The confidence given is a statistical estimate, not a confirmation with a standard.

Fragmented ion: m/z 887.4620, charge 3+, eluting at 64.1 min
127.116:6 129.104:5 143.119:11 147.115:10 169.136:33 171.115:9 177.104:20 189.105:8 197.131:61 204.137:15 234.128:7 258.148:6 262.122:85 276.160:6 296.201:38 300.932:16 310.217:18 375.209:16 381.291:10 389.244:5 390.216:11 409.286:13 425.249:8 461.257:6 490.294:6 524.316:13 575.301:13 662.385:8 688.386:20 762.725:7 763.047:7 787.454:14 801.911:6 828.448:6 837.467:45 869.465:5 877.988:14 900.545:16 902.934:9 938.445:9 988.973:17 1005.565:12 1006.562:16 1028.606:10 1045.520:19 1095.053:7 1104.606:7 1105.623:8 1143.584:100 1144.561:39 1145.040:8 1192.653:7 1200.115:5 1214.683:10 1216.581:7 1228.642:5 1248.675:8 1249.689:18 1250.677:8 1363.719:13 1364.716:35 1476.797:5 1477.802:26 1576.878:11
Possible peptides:
* [Carbamidomethyl]-FGLPVITATQMLDSMEENPRPTR - very low, 35%
Fragment ions: a1 (177.104), a2 (234.128), b2 (262.122), internal LPV (310.217), b3 (375.209), y20³⁺ (762.725), y7 (869.465), y15²⁺ (902.934), y16²⁺ (938.445), y17²⁺ (988.973), y18²⁺ (1045.520), y19²⁺ (1095.053), y20²⁺ (1143.584), b20²⁺ (1144.561), y21²⁺ (1200.115), y10 (1216.581), y22²⁺ (1228.642)

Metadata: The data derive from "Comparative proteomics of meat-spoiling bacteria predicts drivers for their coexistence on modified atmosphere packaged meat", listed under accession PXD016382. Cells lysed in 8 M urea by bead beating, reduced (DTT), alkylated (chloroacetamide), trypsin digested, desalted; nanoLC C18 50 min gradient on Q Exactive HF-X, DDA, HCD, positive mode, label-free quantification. Conditions of this sample: material: bacterial cells; medium: meat simulation medium; time: exponential growth phase. Protease for the digest: trypsin. For these measurements the instrument was Q Exactive HF-X and fragmentation was done by HCD.